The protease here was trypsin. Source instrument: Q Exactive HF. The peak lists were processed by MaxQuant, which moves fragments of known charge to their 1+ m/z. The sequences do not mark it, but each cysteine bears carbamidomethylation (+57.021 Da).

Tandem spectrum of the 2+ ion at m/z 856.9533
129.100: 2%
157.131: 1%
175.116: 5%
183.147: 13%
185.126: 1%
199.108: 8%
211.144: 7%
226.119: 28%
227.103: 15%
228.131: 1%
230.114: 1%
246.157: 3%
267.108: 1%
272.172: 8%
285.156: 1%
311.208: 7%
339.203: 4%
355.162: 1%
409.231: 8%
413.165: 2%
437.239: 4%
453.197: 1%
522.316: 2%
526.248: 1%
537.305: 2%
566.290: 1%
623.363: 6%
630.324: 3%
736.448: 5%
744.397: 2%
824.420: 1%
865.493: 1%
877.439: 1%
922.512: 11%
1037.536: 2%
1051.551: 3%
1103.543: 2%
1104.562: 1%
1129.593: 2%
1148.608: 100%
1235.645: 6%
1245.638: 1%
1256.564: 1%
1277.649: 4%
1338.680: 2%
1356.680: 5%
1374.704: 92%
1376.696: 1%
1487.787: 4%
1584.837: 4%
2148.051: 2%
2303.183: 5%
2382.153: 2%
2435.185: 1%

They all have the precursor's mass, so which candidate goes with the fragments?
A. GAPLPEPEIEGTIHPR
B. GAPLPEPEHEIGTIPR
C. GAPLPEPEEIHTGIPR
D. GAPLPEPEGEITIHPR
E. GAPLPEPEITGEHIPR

The answer is D, GAPLPEPEGEITIHPR. In terms of matched b and y ions, the counts are 15 for A, 12 for B, 12 for C, 17 for D and 13 for E.

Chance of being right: 99%
Ions assigned: [(175.116, "y1"), (199.108, "internal-PE-CO"), (211.144, "internal-PL"), (226.119, "b3"), (227.103, "internal-PE"), (272.172, "y2"), (311.208, "a4"), (339.203, "b4"), (409.231, "y3"), (413.165, "internal-EPEG"), (437.239, "internal-PLPE"), (453.197, "internal-PEPE"), (522.316, "y4"), (526.248, "internal-PEGEI"), (566.290, "y10-NH3(2+)"), (623.363, "y5"), (630.324, "y11-H2O(2+)"), (736.448, "y6"), (744.397, "y13(2+)"), (865.493, "y7"), (922.512, "y8"), (1051.551, "y9"), (1148.608, "y10"), (1277.649, "y11"), (1374.704, "y12"), (1487.787, "y13"), (1584.837, "y14")]